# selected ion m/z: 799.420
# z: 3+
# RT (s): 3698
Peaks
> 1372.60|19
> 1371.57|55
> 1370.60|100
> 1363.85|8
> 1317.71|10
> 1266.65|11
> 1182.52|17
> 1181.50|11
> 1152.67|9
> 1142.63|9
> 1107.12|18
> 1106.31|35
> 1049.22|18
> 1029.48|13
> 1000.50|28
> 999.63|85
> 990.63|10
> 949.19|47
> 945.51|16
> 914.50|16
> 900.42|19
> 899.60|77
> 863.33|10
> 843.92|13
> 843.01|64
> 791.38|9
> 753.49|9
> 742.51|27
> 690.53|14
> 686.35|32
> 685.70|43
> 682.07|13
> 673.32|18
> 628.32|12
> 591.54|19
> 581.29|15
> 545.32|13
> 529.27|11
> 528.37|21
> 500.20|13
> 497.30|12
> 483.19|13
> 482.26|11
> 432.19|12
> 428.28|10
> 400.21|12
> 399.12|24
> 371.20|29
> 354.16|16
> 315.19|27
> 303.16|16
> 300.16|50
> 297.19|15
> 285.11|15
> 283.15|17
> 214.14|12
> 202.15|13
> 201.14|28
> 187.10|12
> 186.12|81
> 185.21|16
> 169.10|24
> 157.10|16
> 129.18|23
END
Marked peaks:
| m/z | ion |
|---|---|
| 303.16 | y2 +QR |
| 432.19 | y3 +E |
| 545.32 | y4 +L |
| 673.32 | y5 +Q |
| 914.50 | y7 +IK |
| 1029.48 | y8 +D |
| 1370.60 | y11 +PED |
| 685.70 | y11 2+ |
| 742.51 | y12 2+ +L |
| 843.01 | y14 2+ +SN |
| 899.60 | y15 2+ +I |
| 949.19 | y16 2+ +V |
| 999.63 | y17 2+ +T |
| 1049.22 | y18 2+ +V |
| 1106.31 | y19 2+ +N |
| 186.12 | b2 +GQ |
| 300.16 | b3 +N |
| 399.12 | b4 +V |
| 500.20 | b5 +T |
| 157.10 | y1-H2O |
| 285.11 | y2-H2O |
| 990.63 | y17-H2O 2+ |
| 169.10 | b2-NH3 |
| 283.15 | b3-NH3 |
| 482.26 | b5-H2O |
| 483.19 | b5-NH3 |
| 581.29 | b6-H2O |
| 371.20 | a4 |
| 1371.57 | y11 13C |
Putative peptide: GQNVTVISNLPEDDIKQLEQR - firm
Modified residues: none; Molecular formula: C101H170N30O37; Explained intensity: 64%; Cleavages seen: 14 of 20; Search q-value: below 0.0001

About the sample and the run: The proteins had been digested by trypsin. Setup: Orbitrap Fusion, HCD. Low-resolution MS/MS; allow 0.5 m/z on fragment masses.